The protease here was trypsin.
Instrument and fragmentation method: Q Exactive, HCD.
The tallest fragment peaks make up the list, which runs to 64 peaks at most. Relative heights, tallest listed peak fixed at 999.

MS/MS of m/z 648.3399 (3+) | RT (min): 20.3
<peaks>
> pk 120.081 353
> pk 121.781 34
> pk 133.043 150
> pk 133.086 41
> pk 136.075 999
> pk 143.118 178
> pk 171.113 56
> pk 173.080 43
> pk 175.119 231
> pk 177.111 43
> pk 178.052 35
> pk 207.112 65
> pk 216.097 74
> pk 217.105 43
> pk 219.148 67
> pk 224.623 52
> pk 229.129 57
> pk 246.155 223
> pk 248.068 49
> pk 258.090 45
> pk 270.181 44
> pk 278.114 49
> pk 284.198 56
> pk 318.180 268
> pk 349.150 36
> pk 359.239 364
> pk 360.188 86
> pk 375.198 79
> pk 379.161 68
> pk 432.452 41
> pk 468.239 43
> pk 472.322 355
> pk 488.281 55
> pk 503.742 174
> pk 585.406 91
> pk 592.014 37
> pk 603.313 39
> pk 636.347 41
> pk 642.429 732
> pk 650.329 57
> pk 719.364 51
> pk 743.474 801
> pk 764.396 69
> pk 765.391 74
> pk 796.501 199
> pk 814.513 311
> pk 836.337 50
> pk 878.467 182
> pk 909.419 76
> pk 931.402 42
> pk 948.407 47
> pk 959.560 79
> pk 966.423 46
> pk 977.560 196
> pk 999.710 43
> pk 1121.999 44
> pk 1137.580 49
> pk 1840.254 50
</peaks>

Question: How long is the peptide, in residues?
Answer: Residues: 18.

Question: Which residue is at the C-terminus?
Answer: Arginine, i.e. R.

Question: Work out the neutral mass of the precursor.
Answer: That works out to 1941.998 Da: (m/z − 1.00728) × 3.

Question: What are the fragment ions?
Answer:
imm C(cam) 133.04
imm Y 136.08
int(GL-CO) 143.12
int(GL) 171.11
y1 175.12
int(TN) 216.10
y2-NH3 229.13
y2 246.16
int(SC[+57.0215]) 248.07
b3 270.18
int(NY) 278.11
int(GLL) 284.20
int(NYA) 349.15
y3 359.24
int(TNY) 379.16
b5-NH3 468.24
y4 472.32
y5 585.41
y6 642.43
b7 719.36
y7 743.47
y8-H2O 796.50
y8 814.51
b9-H2O 948.41
y9-H2O 959.56
b9 966.42
y9 977.56

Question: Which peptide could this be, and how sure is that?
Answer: VGLTNYASC[+57.0215]YATGLLLAR, 99%